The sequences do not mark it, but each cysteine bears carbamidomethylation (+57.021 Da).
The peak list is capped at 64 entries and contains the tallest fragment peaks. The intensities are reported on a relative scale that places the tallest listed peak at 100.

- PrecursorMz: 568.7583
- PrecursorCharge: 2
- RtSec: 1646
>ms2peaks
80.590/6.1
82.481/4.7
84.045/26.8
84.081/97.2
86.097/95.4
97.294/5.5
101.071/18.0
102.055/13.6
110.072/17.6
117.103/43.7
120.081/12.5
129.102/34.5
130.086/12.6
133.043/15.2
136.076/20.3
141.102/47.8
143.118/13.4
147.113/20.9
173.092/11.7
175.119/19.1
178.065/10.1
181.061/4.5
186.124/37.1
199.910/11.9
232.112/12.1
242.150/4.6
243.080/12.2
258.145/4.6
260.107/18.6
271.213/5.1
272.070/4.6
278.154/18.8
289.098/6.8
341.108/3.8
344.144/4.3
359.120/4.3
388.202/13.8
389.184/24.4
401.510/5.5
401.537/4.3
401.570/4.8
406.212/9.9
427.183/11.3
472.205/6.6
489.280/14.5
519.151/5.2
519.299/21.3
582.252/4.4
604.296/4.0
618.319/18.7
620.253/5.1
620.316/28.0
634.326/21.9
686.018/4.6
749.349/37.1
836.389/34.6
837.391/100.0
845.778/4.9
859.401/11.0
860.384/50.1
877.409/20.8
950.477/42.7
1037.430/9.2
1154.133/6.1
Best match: VCQDDIQMK (99%)
Precursor mass error: +1.6 ppm
Protein match: UDP-N-acetylglucosamine diphosphorylase (A0A3Q0KF45)
Protein's organism: Schistosoma mansoni
Precursor neutral mass: 1135.502 Da
Order taken from the database: none
Fragment ions: 84.045 Imm-Q-NH3, 84.081 Imm-K-NH3, 86.097 Imm-L/I, 101.071 Imm-Q, 129.102 y1-H2O, 130.086 y1-NH3, 133.043 Imm-C(cam), 147.113 y1, 232.112 a2, 260.107 b2, 278.154 y2, 344.144 DDI internal, 359.120 QDD internal, 388.202 y3-H2O, 389.184 y3-NH3, 406.212 y3, 472.205 QDDI internal, 519.151 CQDD internal, 519.299 y4, 634.326 y5, 749.349 y6, 859.401 y7-H2O, 860.384 y7-NH3, 877.409 y7, 1037.430 y8

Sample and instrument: The sample was sourced from Schistosoma mansoni. Sample conditions: material: esophageal fragment; time: adult, 45 days after mouse infection. Enzyme: trypsin.